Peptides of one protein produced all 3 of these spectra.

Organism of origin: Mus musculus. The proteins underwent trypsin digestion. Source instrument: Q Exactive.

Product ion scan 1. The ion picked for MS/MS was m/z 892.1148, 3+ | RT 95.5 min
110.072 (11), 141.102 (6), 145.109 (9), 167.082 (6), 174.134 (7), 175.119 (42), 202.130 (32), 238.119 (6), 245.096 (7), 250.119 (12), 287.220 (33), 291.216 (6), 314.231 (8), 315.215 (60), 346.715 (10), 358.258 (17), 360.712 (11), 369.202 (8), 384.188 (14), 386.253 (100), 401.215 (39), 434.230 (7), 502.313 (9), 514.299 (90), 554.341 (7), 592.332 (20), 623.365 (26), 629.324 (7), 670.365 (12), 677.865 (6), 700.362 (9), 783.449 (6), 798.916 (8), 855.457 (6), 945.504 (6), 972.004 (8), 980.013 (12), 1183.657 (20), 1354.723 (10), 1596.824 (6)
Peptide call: (itraq4)-GIAPAS(ph)PM(ox)LGNAGNPNK(itraq4)ADIPER
ID confidence: firm
Annotated peaks:
175.119: y1
401.215: y3
514.299: y4
629.324: y5
700.362: y6
1183.657: y9
592.332: y9^2
1354.723: y11
677.865: y11^2
1596.824: y14
798.916: y14^2
855.457: y15^2
202.130: b1
315.215: b2
386.253: b3
554.341: b5
384.188: y3-NH3
623.365: b6-H3PO4
174.134: a1
287.220: a2
358.258: a3
245.096: PM(ox) internal
670.365: PNK(itraq4)AD internal
783.449: PNK(itraq4)ADI internal
145.109: tag ion

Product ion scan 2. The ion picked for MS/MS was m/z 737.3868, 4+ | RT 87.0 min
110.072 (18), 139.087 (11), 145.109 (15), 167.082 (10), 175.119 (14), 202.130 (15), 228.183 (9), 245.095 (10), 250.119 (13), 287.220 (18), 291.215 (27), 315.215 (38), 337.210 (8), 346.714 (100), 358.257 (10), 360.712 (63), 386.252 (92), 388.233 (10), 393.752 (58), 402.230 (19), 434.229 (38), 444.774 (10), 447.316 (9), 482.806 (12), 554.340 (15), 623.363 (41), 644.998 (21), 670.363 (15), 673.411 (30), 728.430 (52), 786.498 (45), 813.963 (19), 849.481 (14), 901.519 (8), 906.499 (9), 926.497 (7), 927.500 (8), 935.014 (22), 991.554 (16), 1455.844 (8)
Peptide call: (itraq4)-GIAPAS(ph)PM(ox)LGNAGNPNK(itraq4)ADIPERK(itraq4)
ID confidence: firm
Annotated peaks:
291.215: y1
447.316: y2
673.411: y4
337.210: y4^2
786.498: y5
393.752: y5^2
901.519: y6
1455.844: y10
728.430: y10^2
813.963: y12^2
849.481: y13^2
906.499: y14^2
935.014: y15^2
991.554: y16^2
202.130: b1
315.215: b2
386.252: b3
554.340: b5
926.497: y15-NH3^2
623.363: b6-H3PO4
287.220: a2
358.257: a3
245.095: PM(ox) internal
670.363: PNK(itraq4)AD internal
145.109: tag ion

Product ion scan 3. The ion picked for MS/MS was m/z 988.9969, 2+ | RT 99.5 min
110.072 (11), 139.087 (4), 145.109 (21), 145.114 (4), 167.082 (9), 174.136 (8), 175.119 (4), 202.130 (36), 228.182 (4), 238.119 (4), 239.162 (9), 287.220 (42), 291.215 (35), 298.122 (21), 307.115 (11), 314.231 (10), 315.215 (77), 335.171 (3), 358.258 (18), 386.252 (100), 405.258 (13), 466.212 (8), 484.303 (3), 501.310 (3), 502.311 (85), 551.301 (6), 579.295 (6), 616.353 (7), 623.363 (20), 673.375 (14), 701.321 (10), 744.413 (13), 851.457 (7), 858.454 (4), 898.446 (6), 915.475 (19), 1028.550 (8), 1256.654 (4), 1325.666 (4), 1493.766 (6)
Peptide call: (itraq4)-GIAPAS(ph)PMLGNAGNPNK(itraq4)
ID confidence: firm
Annotated peaks:
291.215: y1
405.258: y2
502.311: y3
616.353: y4
673.375: y5
744.413: y6
858.454: y7
915.475: y8
1256.654: y11
202.130: b1
315.215: b2
386.252: b3
484.303: y3-H2O
898.446: y8-NH3
1325.666: y12-H3PO4
1493.766: y14-H3PO4
623.363: b6-H3PO4
851.457: b8-H3PO4
174.136: a1
287.220: a2
358.258: a3
145.109: tag ion

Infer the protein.
MAP/microtubule affinity-regulating kinase 3 (Mark3, Q03141).

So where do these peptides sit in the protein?
GIAPASPMLGNAGNPNK (464-480), GIAPASPMLGNAGNPNKADIPER (464-486), GIAPASPMLGNAGNPNKADIPERK (464-487).

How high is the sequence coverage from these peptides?
Together they cover 24 out of 753 residues (3%).